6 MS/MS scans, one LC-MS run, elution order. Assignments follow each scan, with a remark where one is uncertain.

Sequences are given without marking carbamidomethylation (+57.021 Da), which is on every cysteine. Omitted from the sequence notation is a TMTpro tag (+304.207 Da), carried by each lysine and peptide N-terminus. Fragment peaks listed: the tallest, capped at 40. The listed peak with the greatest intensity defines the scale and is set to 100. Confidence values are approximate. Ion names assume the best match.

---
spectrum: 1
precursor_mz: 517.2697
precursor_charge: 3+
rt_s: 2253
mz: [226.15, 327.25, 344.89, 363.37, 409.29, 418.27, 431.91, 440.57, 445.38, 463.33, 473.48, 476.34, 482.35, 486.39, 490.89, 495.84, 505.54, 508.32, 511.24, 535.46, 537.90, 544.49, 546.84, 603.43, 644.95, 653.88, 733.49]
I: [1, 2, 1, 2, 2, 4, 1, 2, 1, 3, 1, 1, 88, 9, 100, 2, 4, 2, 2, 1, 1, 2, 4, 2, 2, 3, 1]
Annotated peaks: none
ID: unidentified

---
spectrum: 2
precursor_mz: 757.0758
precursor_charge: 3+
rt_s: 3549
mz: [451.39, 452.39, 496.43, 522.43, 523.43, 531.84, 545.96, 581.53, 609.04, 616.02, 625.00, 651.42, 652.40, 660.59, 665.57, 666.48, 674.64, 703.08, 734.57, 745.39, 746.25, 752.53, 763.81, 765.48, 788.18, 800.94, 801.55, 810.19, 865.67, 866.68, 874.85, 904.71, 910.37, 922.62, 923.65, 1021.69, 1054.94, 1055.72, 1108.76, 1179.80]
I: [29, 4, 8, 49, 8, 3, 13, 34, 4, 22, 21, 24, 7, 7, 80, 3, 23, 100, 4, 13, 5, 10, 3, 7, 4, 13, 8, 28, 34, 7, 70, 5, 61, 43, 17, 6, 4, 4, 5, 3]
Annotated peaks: {"451.39": "y1", "522.43": "y2", "651.42": "y3", "752.53": "y4", "865.67": "y5", "922.62": "y6", "1021.69": "y7", "1108.76": "y8", "1179.80": "y9", "765.48": "b3", "496.43": "b5^2+", "581.53": "b7^2+", "625.00": "b8^2+", "674.64": "b9^2+", "703.08": "b10^2+", "810.19": "b12^2+", "874.85": "b13^2+", "910.37": "b14^2+", "734.57": "y4-18", "904.71": "y6-18", "616.02": "b8-18^2+", "665.57": "b9-18^2+", "800.94": "b12-18^2+", "545.96": "b6^2+ or y8-18^2+", "452.39": "y1 13C", "523.43": "y2 13C", "652.40": "y3 13C", "866.68": "y5 13C", "923.65": "y6 13C"}
ID: YCHPEVASVGITEAK
How sure: 0.99
Other contenders: -
PTMs: only the fixed ones
Calculated monoisotopic mass: 2268.2069 Da
From protein: Dihydrolipoyl dehydrogenase (lpdA, A0A5P2D6T0)

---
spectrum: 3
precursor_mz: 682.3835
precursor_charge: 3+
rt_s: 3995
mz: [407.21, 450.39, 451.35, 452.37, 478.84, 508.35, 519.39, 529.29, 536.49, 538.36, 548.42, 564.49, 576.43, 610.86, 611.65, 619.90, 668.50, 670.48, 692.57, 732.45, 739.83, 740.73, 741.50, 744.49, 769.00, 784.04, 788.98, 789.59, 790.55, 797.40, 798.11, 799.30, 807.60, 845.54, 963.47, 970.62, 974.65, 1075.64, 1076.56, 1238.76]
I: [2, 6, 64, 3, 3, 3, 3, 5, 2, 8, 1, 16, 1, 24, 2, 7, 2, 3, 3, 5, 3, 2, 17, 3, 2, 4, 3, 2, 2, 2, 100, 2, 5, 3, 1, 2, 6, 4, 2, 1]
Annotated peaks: {"451.35": "y1", "564.49": "y2", "692.57": "y3", "807.60": "y4", "970.62": "y5", "519.39": "b2", "576.43": "b3", "744.49": "b5", "845.54": "b6", "974.65": "b7", "1075.64": "b8", "538.36": "b8^2+", "1238.76": "b9", "619.90": "b9^2+", "741.50": "b11^2+", "798.11": "b12^2+", "790.55": "y4-17", "478.84": "b7-18^2+", "529.29": "b8-18^2+", "610.86": "b9-18^2+", "668.50": "b10-18^2+", "732.45": "b11-18^2+", "788.98": "b12-18^2+", "452.37": "y1 13C", "1076.56": "b8 13C"}
ID: TLGPATETYDQIK
How sure: 0.99
Other contenders: -
PTMs: only the fixed ones
Calculated monoisotopic mass: 2044.1338 Da
From protein: Pyruvate kinase (pyk, A0A5P2B391)

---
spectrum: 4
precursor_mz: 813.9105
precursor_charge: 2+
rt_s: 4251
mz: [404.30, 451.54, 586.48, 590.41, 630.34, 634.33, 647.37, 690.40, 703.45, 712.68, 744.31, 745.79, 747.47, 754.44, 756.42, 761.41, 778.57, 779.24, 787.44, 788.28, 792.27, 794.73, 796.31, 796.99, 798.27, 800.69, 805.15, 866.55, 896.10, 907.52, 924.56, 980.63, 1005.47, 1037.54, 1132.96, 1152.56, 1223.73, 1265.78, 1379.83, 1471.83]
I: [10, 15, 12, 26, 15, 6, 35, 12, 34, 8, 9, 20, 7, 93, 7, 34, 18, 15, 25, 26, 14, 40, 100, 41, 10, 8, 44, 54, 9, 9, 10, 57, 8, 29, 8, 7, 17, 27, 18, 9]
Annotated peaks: {"647.37": "y6", "761.41": "y7", "924.56": "y8", "1037.54": "y9", "1152.56": "y10", "1223.73": "y11", "404.30": "b1", "703.45": "b4", "866.55": "b5", "980.63": "b6", "1265.78": "b9", "1379.83": "b10", "630.34": "y6-17", "744.31": "y7-17", "907.52": "y8-17", "590.41": "b3 or y5", "805.15": "prec-18^2+"}
ID: VADLYNGPMNQT
How sure: 0.99
Other contenders: -
PTMs: only the fixed ones
Calculated monoisotopic mass: 1625.8044 Da

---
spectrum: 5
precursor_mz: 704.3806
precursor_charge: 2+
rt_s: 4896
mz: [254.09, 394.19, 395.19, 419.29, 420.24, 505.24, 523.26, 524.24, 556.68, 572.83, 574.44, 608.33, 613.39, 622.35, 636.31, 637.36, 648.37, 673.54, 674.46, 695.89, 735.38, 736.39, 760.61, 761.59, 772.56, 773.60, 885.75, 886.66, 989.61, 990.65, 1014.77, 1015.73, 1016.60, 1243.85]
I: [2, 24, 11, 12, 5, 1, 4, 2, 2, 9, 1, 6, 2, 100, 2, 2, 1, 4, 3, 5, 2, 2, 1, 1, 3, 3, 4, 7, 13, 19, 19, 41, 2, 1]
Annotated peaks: {"394.19": "y3", "523.26": "y4", "772.56": "b5", "885.75": "b6", "1014.77": "b7", "505.24": "y4-18"}
ID: ASPVILEPMM(ox)
How sure: 0.40
Other contenders: ASPVLLEPMM(ox) (0.15); ASPVLLEPM(ox)M (0.10)

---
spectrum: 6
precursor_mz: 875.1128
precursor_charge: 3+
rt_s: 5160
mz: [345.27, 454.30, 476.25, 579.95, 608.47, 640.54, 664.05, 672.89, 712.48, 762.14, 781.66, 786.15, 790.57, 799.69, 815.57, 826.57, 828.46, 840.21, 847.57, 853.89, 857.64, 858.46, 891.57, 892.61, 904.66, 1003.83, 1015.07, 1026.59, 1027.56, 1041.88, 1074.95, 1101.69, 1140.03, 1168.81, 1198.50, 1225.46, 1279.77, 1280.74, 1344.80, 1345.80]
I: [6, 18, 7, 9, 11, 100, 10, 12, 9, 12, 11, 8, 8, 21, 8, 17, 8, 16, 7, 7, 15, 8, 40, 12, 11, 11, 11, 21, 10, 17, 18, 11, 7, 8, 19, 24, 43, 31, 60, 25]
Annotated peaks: {"345.27": "y3", "476.25": "y4", "1026.59": "y9", "1279.77": "y12", "640.54": "y12^2+", "762.14": "y15^2+", "891.57": "b6", "1101.69": "b8", "579.95": "b9^2+", "608.47": "b10^2+", "1344.80": "b11", "672.89": "b11^2+", "799.69": "b14^2+", "1003.83": "b17^2+", "1074.95": "b19^2+", "1140.03": "b20^2+", "1168.81": "b21^2+", "1225.46": "b22^2+", "664.05": "b11-18^2+", "712.48": "b12-18^2+", "790.57": "b5 or b14-18^2+", "892.61": "b6 13C", "1027.56": "y9 13C", "1280.74": "y12 13C", "1345.80": "b11 13C"}
ID: ALGDETPLGGEPGVFNM(ox)AAMGLR
How sure: 0.90
Other contenders: -
PTMs: oxidation on M17
Calculated monoisotopic mass: 2622.3106 Da
From protein: glycogen phosphorylase (DEJ46_11930, A0A5P2AS79)

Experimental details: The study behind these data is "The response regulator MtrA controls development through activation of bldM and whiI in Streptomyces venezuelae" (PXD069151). Sample species: Streptomyces venezuelae. The study asks how the response regulator MtrA controls development in Streptomyces venezuelae, whose deletion mutant is bald on R2YE but sporulates on MYM agar. Wild-type and mtrA deletion strains were grown on MYM or R2YE (without glucose) agar and compared by TMT-multiplexed proteomics. Recorded for this sample: strain: NRRL B-65442; material: mycelium from agar colonies; time: 5 days; mixed channels: wild type and mtrA deletion, each on MYM agar and R2YE agar; genome: NZ_CP018074.1. Protease: trypsin. The instrument in this experiment was Orbitrap Eclipse; ions were fragmented by CID. Expect fragment mass errors of up to 0.5 m/z.